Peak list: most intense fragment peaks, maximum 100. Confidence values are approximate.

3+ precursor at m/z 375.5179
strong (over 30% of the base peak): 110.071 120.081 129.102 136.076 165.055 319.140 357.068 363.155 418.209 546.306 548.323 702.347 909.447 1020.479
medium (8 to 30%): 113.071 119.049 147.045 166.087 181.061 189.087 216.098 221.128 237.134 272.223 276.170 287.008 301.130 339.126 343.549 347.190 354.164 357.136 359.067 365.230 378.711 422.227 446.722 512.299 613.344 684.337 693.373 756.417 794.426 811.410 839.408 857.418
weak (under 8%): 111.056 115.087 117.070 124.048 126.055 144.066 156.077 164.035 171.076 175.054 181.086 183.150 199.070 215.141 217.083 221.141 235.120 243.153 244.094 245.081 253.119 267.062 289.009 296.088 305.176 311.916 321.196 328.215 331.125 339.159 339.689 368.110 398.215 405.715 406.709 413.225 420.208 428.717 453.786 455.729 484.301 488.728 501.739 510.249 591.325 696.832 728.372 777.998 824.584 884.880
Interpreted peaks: 110.07 -> H immonium; 120.08 -> F immonium; 136.08 -> Y immonium; 189.09 -> internal DT-CO; 199.07 -> b2-NH3+; 216.10 -> b2+; 217.08 -> internal DT; 237.13 -> internal VH; 244.09 -> internal QD; 276.17 -> internal FK; 301.13 -> y2-H2O+; 319.14 -> y2+; 331.13 -> b3+; 347.19 -> y5++; 365.23 -> internal KVH; 418.21 -> y3+; 510.25 -> y8-H2O++; 512.30 -> internal FKVH; 546.31 -> y4+; 693.37 -> y5+; 794.43 -> y6+; 909.45 -> y7+; 1020.48 -> y8-NH3+
Best match: SQDTFKVHY
How sure: secure
Modified residues: none
Calculated mass: 1123.5298 Da
Share of listed intensity explained: 48%
Cleavages seen: 6 of 8
From protein: Dolichyl-diphosphooligosaccharide--protein glycosyltransferase subunit 1 (RPN1, P04843)
Protein's organism: Homo sapiens
Neutral mass: 1123.532 Da
Residues whose order the peaks leave open: S1-Q2, H8-Y9

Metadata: This one is from Homo sapiens. Experimental condition: material: primary tumor tissue (colon); clinical group: colorectal adenocarcinoma; extract: HLA class I peptides (W6/32 immunoprecipitation). Protease: none. The data come from Orbitrap Ascend.